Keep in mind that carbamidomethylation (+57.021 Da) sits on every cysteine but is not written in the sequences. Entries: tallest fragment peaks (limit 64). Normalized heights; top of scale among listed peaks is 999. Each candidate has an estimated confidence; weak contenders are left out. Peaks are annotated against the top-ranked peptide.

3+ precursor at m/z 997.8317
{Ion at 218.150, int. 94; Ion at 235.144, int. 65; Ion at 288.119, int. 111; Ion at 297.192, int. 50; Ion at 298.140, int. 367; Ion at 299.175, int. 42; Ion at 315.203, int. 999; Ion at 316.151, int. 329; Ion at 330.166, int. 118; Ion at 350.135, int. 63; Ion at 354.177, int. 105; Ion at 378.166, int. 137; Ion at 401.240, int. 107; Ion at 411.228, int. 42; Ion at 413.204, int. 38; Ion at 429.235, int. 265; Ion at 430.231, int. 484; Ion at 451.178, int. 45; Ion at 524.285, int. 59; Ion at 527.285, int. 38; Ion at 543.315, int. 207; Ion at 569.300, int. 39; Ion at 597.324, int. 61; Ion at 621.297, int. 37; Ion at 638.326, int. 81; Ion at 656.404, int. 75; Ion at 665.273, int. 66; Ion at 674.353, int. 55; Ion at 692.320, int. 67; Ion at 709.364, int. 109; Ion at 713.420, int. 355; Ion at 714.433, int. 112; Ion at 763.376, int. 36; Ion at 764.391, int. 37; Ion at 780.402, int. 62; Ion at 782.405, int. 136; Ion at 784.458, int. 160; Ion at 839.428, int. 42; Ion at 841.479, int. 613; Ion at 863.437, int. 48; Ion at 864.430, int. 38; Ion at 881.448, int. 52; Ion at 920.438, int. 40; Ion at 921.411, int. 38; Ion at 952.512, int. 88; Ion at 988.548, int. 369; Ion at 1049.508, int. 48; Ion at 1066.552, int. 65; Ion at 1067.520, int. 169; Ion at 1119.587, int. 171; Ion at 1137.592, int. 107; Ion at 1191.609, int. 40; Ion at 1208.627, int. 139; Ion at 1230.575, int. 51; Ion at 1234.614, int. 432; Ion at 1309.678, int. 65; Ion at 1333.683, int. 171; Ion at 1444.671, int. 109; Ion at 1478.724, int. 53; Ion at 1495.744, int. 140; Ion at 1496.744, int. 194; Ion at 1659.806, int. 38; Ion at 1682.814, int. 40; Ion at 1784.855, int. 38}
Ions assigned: 218.150 = y2, 288.119 = internal-TGE, 297.192 = y3-H2O, 298.140 = b3-H2O, 315.203 = y3, 316.151 = b3, 330.166 = internal-SEL, 350.135 = internal-GEY, 354.177 = internal-PAGQ, 378.166 = internal-YVD, 401.240 = a4, 411.228 = b4-H2O, 413.204 = y4-NH3, 429.235 = b4, 430.231 = y4, 524.285 = internal-PAGQGL, 543.315 = y5, 597.324 = b6, 656.404 = y6, 713.420 = y7, 764.391 = b8-H2O, 782.405 = b8, 784.458 = y8, 839.428 = b9, 841.479 = y9, 952.512 = b10, 988.548 = y10, 1066.552 = b11, 1119.587 = y11, 1137.592 = b12, 1191.609 = b13-NH3, 1208.627 = b13, 1234.614 = y12, 1309.678 = b14, 1333.683 = y13, 1478.724 = b16-NH3, 1495.744 = b16, 1496.744 = y14, 1682.814 = y16
Ranking:
* VSELPAGQGLNAATGEYVDMFGAGIIDPAK	99%
Elemental formula: C132H207N33O44S
Matched intensity: 82%
Bonds covered: 23 of 29
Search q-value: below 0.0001
Neutral mass: 2990.473 Da
Order not shown by the fragments: V1-E3, P5-A6, G7-Q8, G15-E16, A29-K30

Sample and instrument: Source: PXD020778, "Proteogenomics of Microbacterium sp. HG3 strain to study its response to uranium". The sample analysed here came from Microbacterium sp. Experimental condition: strain: HG3. Proteins were proteolysed with trypsin. Spectrometer: Q Exactive HF.